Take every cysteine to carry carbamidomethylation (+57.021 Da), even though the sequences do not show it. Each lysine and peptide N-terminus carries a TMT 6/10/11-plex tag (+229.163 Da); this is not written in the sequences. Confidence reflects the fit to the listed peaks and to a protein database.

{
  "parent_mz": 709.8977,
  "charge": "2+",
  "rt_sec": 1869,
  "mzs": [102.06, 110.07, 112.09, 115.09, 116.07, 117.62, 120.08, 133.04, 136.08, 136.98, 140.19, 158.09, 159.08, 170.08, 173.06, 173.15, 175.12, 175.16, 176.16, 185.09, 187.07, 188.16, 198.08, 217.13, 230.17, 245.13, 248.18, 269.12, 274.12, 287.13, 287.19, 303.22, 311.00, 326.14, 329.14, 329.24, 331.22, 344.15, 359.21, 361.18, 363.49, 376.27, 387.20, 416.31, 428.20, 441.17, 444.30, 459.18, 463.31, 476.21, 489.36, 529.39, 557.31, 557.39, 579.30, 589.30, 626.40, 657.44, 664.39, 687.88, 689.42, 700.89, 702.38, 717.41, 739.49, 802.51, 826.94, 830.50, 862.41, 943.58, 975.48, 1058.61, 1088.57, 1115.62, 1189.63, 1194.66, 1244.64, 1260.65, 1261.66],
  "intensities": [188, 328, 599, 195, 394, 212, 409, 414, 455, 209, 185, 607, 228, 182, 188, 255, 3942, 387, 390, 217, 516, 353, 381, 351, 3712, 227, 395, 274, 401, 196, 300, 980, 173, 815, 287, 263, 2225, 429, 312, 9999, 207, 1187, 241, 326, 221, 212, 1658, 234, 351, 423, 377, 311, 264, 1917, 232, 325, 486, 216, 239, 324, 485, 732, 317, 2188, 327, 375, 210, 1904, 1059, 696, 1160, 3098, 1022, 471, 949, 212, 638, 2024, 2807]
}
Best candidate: TLLCLLDGER
Estimated probability: 0.99
PTMs: only the fixed ones
Mass error: +0.5 ppm
Intensity explained: 69%
Cleavages seen: 9 of 9
From protein: RING-type E3 ubiquitin transferase (RNF213, A0A8V1ALH0)
Residues: 886-895
Protein's organism: Gallus gallus
Precursor neutral mass: 1417.781 Da
Residues the ladder does not order: none
Ion assignments: 102.06 imm. E | 112.09 imm. R-NH3 | 133.04 imm. C(cam) | 158.09 y1-NH3 | 159.08 internal GE-CO | 173.06 internal DG | 175.12 y1 | 187.07 internal GE | 230.17 cleaved tag | 274.12 internal LC | 287.13 y2-NH3 | 303.22 a1 | 331.22 b1 | 344.15 y3-NH3 | 361.18 y3 | 387.20 internal LLC | 416.31 a2 | 444.30 b2 | 459.18 y4-NH3 | 476.21 y4 | 529.39 a3 | 557.39 b3 | 589.30 y5 | 689.42 a4 | 700.89 precursor-H2O++ | 702.38 y6 | 717.41 b4 | 802.51 a5 | 830.50 b5 | 862.41 y7 | 943.58 b6 | 975.48 y8 | 1058.61 b7 | 1088.57 y9 | 1115.62 b8

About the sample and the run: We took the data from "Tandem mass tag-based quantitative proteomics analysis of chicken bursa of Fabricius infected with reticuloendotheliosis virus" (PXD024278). Sample from Gallus gallus. Recorded for this sample: strain: specific-pathogen-free chicken; material: bursa of Fabricius; fraction: 5. The proteins had been digested by trypsin. For these measurements the instrument was Q Exactive Plus and fragmentation was done by HCD.